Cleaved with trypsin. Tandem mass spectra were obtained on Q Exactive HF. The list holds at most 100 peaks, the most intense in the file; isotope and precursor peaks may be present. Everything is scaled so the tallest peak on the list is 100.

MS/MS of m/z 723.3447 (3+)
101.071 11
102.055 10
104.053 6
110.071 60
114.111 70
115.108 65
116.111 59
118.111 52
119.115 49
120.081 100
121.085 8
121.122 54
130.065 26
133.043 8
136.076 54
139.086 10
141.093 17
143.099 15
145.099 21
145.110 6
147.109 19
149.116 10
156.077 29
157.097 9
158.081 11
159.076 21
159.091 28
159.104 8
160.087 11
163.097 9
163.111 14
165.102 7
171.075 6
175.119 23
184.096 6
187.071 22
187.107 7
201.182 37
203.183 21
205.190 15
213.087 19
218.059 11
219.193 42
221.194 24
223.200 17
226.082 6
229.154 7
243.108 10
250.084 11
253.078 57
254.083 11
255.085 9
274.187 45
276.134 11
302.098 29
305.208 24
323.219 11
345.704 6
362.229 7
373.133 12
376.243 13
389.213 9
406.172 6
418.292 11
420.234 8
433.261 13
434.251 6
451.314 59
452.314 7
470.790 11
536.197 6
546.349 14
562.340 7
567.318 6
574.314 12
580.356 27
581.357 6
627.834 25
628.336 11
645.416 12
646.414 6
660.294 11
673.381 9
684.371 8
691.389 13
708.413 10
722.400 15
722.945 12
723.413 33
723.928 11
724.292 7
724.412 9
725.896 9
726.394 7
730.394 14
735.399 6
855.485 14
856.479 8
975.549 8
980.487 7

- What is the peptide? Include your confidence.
  1. DADAYYNQWSVFQEK(+304.21) (firm, 99%)

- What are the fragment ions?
  451.314 is y1; 580.356 is y2; 708.413 is y3; 855.485 is y4; 735.399 is y9++; 187.071 is b2; 302.098 is b3; 373.133 is b4; 536.197 is b5; 562.340 is y2-H2O; 691.389 is y3-NH3; 345.704 is y3-H2O++; 159.076 is a2; 406.172 is int YNQ; 101.071 is immonium Q; 102.055 is immonium E; 136.076 is immonium Y; 159.091 is immonium W; 114.111 is reporter; 115.108 is reporter; 116.111 is reporter; 118.111 is reporter; 119.115 is reporter; 121.122 is reporter; 452.314 is y1 M+1; 581.357 is y2 M+1

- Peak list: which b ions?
  b2, b3, b4 and b5.

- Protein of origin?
  Beta-hexosaminidase (C4P6W6), residues 404 to 418; it is shared, with other genes numbering 1.

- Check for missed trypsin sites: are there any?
  None were missed.

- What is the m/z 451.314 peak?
  The ion y1 accounts for m/z 451.314: the last residue (K), charge 1+.